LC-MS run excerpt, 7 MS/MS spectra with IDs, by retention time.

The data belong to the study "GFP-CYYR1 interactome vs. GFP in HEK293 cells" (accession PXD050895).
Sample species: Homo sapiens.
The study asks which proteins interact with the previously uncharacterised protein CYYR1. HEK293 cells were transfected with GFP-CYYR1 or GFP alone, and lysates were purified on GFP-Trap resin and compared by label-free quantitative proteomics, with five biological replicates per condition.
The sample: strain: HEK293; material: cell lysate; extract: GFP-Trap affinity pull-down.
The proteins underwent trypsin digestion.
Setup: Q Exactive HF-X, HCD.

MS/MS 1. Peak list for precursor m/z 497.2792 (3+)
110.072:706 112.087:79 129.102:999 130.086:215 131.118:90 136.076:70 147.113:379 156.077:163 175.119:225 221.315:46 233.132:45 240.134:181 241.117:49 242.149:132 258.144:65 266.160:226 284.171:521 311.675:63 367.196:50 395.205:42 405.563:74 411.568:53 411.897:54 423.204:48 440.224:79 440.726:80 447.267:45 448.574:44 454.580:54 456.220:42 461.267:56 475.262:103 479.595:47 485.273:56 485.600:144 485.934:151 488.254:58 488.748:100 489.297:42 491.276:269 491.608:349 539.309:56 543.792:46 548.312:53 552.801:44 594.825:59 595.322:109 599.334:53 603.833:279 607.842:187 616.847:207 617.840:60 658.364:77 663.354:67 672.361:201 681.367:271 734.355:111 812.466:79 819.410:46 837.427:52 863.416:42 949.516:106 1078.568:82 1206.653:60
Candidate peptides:
#1 KEHTGRLVIGDHK	99%
Explained intensity: 68%
Explained peaks: 110.072 -> H immonium | 112.087 -> R-NH3 immonium | 129.102 -> y1-H2O | 130.086 -> y1-NH3 | 147.113 -> y1 | 240.134 -> b2-H2O | 241.117 -> b2-NH3 | 258.144 -> b2 | 266.160 -> y2-H2O | 284.171 -> y2 | 395.205 -> b3 | 411.568 -> y11+++ | 454.580 -> y12+++ | 456.220 -> y4 | 461.267 -> b8++ | 491.276 -> prec-H2O+++ | 491.608 -> prec-NH3+++ | 539.309 -> y10-H2O++ | 548.312 -> y10++ | 594.825 -> b11-H2O++ | 595.322 -> b11-NH3++ | 603.833 -> b11++ | 607.842 -> y11-H2O++ | 616.847 -> y11++ | 663.354 -> b12-H2O++ | 672.361 -> b12++ | 681.367 -> y12++ | 1206.653 -> b11

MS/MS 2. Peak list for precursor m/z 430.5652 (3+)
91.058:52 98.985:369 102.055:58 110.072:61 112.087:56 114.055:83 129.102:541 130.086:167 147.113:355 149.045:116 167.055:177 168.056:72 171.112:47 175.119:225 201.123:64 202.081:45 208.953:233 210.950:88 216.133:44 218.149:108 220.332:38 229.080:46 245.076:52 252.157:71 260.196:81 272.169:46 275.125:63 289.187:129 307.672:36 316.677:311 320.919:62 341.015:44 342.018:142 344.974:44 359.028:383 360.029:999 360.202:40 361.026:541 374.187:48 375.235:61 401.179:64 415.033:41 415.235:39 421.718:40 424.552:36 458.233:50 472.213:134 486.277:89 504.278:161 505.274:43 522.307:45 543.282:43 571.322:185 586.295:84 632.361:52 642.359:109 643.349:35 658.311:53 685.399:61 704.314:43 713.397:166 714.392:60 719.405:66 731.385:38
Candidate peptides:
#1 REDAVSKEVTR	90%
Explained intensity: 12%
Explained peaks: 102.055 -> E immonium | 112.087 -> R-NH3 immonium | 175.119 -> y1 | 360.202 -> y6++ | 375.235 -> y3 | 401.179 -> b3 | 458.233 -> b8++ | 472.213 -> b4 | 504.278 -> y4 | 658.311 -> b6 | 719.405 -> y6

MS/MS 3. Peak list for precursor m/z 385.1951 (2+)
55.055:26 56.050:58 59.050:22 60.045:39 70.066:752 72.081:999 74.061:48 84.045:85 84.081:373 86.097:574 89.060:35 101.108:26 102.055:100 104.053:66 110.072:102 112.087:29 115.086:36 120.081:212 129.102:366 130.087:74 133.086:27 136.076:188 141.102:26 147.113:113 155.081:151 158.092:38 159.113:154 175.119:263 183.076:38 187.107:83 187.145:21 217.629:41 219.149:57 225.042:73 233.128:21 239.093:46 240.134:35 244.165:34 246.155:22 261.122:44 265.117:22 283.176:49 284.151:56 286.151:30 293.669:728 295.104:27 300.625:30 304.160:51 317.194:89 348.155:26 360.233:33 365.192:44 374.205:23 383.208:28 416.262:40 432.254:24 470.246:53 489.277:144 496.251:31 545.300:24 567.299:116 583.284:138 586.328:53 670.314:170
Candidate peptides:
#1 VSSSSFR	98%
Explained intensity: 29%
Explained peaks: 60.045 -> S immonium | 72.081 -> V immonium | 112.087 -> R-NH3 immonium | 120.081 -> F immonium | 158.092 -> y1-NH3 | 159.113 -> a2 | 175.119 -> y1 | 187.107 -> b2 | 496.251 -> y4 | 583.284 -> y5 | 670.314 -> y6

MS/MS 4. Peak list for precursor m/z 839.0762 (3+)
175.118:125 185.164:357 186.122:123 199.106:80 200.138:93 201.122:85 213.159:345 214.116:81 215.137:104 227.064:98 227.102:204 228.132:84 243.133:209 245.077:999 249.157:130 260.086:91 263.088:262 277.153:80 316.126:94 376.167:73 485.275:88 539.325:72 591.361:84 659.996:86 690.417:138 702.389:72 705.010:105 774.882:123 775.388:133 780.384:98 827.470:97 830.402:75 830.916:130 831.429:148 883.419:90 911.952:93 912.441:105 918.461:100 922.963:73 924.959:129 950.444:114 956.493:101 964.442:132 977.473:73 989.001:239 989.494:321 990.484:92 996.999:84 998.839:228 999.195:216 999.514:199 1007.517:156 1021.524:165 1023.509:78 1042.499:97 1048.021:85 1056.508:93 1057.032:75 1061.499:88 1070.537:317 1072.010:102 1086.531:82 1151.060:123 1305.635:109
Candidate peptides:
#1 VLLQHVHEGYEKDLWEYIED	90%
Explained intensity: 40%
Explained peaks: 185.164 -> a2 | 213.159 -> b2 | 245.077 -> y2-H2O | 263.088 -> y2 | 376.167 -> y3 | 591.361 -> b5 | 690.417 -> b6 | 774.882 -> b13++ | 775.388 -> b13++ isotope | 831.429 -> b14++ | 989.001 -> b16++ | 989.494 -> b16++ isotope | 1070.537 -> b17++ | 1305.635 -> b11

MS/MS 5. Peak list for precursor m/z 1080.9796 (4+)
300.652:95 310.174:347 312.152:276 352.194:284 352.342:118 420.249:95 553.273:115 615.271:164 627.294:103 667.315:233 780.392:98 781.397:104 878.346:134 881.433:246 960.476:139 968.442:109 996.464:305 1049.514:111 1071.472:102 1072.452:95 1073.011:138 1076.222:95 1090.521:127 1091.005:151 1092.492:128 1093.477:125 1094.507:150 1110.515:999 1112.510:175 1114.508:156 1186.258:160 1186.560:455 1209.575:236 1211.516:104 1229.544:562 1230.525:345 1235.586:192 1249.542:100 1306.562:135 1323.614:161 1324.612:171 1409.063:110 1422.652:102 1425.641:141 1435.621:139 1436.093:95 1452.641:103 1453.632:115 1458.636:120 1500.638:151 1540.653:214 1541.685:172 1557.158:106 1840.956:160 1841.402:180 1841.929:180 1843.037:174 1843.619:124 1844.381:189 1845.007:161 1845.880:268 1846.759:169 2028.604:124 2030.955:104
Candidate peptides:
#1 ITHPTDTSNFDPVDPDKLWSDDNEEENVNDTLNGWYK	90%
Explained intensity: 48%
Explained peaks: 310.174 -> y2 | 312.152 -> int DPV | 352.194 -> b3 | 553.273 -> y4 | 615.271 -> b11++ | 667.315 -> y5 | 780.392 -> y6 | 881.433 -> y7 | 996.464 -> y8 | 1090.521 -> b19++ | 1092.492 -> y9-H2O | 1093.477 -> y9-NH3 | 1110.515 -> y9 | 1114.508 -> b10 | 1209.575 -> y10 | 1211.516 -> b11-H2O | 1229.544 -> b11 | 1323.614 -> y11 | 1324.612 -> y11 isotope | 1425.641 -> b13 | 1435.621 -> y12-NH3 | 1452.641 -> y12 | 1453.632 -> y12 isotope | 1540.653 -> b14

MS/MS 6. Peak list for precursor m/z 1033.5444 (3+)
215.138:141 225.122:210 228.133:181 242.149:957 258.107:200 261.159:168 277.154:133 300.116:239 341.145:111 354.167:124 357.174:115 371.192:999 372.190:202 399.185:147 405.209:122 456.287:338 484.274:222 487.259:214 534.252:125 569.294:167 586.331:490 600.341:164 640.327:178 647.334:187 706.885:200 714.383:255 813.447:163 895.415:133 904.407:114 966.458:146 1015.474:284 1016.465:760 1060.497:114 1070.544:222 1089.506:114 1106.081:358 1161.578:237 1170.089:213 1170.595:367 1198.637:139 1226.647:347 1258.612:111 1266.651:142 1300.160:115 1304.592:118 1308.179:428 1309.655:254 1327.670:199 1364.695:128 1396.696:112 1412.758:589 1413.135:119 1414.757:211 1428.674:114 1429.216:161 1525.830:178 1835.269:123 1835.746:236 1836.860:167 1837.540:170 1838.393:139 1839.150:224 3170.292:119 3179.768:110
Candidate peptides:
#1 LQEIYLQAEEQEVLPEELSNRLEVVK	90%
Explained intensity: 51%
Explained peaks: 225.122 -> b2-NH3 | 242.149 -> b2 | 258.107 -> int QE | 277.154 -> int IY | 354.167 -> b3-NH3 | 357.174 -> int QEV | 371.192 -> b3 | 405.209 -> int YLQ | 456.287 -> y4-H2O | 484.274 -> b4 | 534.252 -> int QEIY | 647.334 -> b5 | 706.885 -> y12++ | 1070.544 -> y18++ | 1106.081 -> y19++ | 1161.578 -> y20-NH3++ | 1170.089 -> y20++ | 1170.595 -> y20++ isotope | 1226.647 -> y21++ | 1308.179 -> y22++ | 1327.670 -> b11-H2O | 1364.695 -> y23++ | 1412.758 -> y12 | 1429.216 -> y24++ | 1525.830 -> y13

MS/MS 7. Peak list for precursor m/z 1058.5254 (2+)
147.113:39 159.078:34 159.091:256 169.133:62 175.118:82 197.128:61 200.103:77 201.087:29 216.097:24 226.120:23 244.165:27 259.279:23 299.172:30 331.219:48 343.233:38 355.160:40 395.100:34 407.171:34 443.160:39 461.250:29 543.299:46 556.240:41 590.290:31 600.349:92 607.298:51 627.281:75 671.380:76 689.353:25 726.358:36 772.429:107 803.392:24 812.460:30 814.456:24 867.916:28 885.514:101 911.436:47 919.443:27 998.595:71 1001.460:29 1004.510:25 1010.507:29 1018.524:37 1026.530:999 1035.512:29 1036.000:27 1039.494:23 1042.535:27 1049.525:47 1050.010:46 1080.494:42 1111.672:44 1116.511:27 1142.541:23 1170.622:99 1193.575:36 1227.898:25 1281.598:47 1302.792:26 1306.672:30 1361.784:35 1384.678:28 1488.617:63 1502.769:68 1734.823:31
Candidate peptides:
#1 (pyro)-QMAEIAVNAVLTVADM(ox)ERR	90%
Explained intensity: 41%
Explained peaks: 175.118 -> y1 | 331.219 -> y2 | 443.160 -> b4 | 543.299 -> y4-CH4SO | 556.240 -> b5 | 607.298 -> y4 | 627.281 -> b6 | 726.358 -> b7 | 911.436 -> b9 | 1010.507 -> b10 | 1026.530 -> prec-CH4SO++ | 1049.525 -> prec-H2O++ | 1050.010 -> prec-NH3++ | 1306.672 -> b13-NH3
Likely interfering peptide: TVHADLSNYDEDGAWPVLLDEFVEWQK (3+, m/z 1059.50): 147.113 -> y1 | 461.250 -> y3 | 590.290 -> y4 | 1080.494 -> y8 | 1488.617 -> b14